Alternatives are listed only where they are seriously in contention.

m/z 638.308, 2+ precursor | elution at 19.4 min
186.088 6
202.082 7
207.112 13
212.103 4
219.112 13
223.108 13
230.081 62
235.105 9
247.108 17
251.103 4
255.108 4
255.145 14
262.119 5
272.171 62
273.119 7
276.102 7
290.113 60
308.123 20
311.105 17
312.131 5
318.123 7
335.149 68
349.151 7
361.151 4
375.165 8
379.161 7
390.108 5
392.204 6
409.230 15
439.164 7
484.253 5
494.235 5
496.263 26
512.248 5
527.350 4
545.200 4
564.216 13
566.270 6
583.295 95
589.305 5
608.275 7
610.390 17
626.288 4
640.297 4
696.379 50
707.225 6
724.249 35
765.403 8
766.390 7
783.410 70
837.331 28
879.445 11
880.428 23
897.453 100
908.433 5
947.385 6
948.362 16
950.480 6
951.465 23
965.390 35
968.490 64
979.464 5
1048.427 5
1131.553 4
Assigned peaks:
272.171	y2
409.230	y3
496.263	y4
583.295	y5
696.379	y6
783.410	y7
897.453	y8
968.490	y9
1131.553	y10
308.123	b3
379.161	b4
255.145	y2-NH3
765.403	y7-H2O
766.390	y7-NH3
879.445	y8-H2O
880.428	y8-NH3
950.480	y9-H2O
951.465	y9-NH3
290.113	b3-H2O
361.151	b4-H2O
186.088	int. AN
202.082	int. NS
207.112	int. YA-CO
223.108	int. SY-CO
235.105	int. YA
251.103	int. SY
255.108	int. ANS-H2O
273.119	int. ANS
312.131	int. SSH
349.151	int. YAN
Peptide: GSYANSLSSHPR, 0.99
Calculated monoisotopic mass: 1274.6004 Da | Backbone bonds with an ion: 9 of 11 | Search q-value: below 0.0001 | Source protein: Uncharacterized protein (LMXM_32_2440, E9B483) | Residues: 378-389 | Organism: Leishmania mexicana
Likely also present: YM[Oxidation]QLC[Carbamidomethyl]NDC[Carbamidomethyl]R/2 at m/z 638.25, with b2 311.105, y2 335.149, b3 439.164, y4 564.216, y5 724.249, y6 837.331, y7 965.390

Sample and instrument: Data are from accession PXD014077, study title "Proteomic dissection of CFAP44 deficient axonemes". Organism of origin: Leishmania mexicana MHOM/GT/2001/U1103. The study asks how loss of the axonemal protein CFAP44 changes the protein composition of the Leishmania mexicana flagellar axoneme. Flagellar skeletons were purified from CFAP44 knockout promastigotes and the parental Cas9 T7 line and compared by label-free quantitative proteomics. The sample: strain: MHOM/GT/2001/U1103 Cas9 T7; material: flagellar skeletons (axonemes) of promastigotes; genotype: parental (Cas9 T7); extract: detergent- and salt-insoluble flagellar skeleton fraction. Proteins were cut into peptides with trypsin. Data were collected with HCD fragmentation on Q Exactive.